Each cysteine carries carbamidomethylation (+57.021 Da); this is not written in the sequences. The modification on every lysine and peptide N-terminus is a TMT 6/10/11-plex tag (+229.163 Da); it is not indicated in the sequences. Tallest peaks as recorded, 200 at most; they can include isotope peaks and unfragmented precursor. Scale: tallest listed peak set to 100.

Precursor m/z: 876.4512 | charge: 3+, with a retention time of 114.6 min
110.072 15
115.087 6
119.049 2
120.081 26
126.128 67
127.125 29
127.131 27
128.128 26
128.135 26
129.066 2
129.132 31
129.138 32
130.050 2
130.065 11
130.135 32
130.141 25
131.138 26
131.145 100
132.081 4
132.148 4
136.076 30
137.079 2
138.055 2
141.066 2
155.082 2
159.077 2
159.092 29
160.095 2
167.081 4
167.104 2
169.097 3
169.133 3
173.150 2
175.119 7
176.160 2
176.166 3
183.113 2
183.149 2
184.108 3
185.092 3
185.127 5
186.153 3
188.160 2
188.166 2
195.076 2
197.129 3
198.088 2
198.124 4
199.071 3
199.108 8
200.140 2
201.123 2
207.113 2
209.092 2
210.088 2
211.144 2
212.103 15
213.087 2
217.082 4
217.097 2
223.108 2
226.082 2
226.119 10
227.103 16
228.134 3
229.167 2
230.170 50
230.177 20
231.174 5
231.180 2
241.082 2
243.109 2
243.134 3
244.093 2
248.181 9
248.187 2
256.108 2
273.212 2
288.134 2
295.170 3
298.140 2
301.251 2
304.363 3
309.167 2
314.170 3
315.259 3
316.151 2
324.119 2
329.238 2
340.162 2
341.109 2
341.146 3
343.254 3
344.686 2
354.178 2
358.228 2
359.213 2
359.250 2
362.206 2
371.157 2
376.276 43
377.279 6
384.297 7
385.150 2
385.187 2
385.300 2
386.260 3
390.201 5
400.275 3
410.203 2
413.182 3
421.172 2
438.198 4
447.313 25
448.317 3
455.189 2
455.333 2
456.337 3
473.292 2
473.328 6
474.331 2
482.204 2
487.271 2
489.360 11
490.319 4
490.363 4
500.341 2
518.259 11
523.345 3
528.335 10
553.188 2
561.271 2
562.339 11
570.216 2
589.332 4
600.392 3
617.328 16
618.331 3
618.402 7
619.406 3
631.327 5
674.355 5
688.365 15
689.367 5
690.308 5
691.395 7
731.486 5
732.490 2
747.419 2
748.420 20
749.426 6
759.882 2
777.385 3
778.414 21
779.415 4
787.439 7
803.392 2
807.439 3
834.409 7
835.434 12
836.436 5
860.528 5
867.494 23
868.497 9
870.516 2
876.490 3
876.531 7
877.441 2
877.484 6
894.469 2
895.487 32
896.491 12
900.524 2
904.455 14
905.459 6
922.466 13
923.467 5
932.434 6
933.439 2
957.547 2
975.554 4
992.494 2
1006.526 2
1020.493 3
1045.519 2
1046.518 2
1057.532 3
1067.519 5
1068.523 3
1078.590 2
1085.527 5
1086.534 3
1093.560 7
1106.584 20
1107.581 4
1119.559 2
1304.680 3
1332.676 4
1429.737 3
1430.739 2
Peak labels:
376.28 y(1)
489.36 y(2)
618.40 y(3)
731.49 y(4)
860.53 y(5)
975.55 y(6)
1332.68 y(9)
1429.74 y(10)
390.20 b(1)
518.26 b(2)
617.33 b(3)
688.37 b(4)
835.43 b(5)
922.47 b(6)
1085.53 b(7)
359.25 y(1)-NH3
600.39 y(3)-H2O
957.55 y(6)-H2O
904.46 b(6)-H2O
1067.52 b(7)-H2O
362.21 a(1)
589.33 a(3)
807.44 a(5)
894.47 a(6)
1057.53 a(7)
340.16 PQN internal
455.19 PQND internal
570.22 PQNDD internal
120.08 F immonium
136.08 Y immonium
230.17 cleaved tag
126.13 tag reporter
127.13 tag reporter
127.13 tag reporter
128.13 tag reporter
128.14 tag reporter
129.13 tag reporter
129.14 tag reporter
130.14 tag reporter
130.14 tag reporter
131.14 tag reporter
131.15 tag reporter
132.15 tag reporter iso1
137.08 Y immonium iso1
231.17 cleaved tag iso1
377.28 y(1) iso1
490.36 y(2) iso1
618.33 b(3) iso1
619.41 y(3) iso1
689.37 b(4) iso1
732.49 y(4) iso1
836.44 b(5) iso1
905.46 b(6)-H2O iso1
923.47 b(6) iso1
1068.52 b(7)-H2O iso1
1086.53 b(7) iso1
1430.74 y(10) iso1
Proposed sequence: CQVAFSYLPQNDDELELK
Reliability: confident
Runners-up: nothing close
Modifications: only the fixed ones; Elemental formula: C111[13C]8H185N25[15N]2O37S; Monoisotopic mass: 2626.3354 Da; Precursor error: -1.4 ppm; Intensity explained: 54%; Bonds covered: 15 of 17; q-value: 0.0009; Protein match: SH3 domain-containing kinase-binding protein 1 (SH3KBP1, Q96B97); Location: 103-120; Organism: Homo sapiens; Measured neutral mass: 2626.332 Da; Order taken from the database: Q10-D12

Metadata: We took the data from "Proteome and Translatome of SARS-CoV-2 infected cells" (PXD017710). In terms of species, the sample is from Homo sapiens. Recorded for this sample: run type: fraction series; material: cells; fraction: 4. Enzymatic digestion was performed using trypsin. Which instrument and fragmentation? Q Exactive HF and HCD.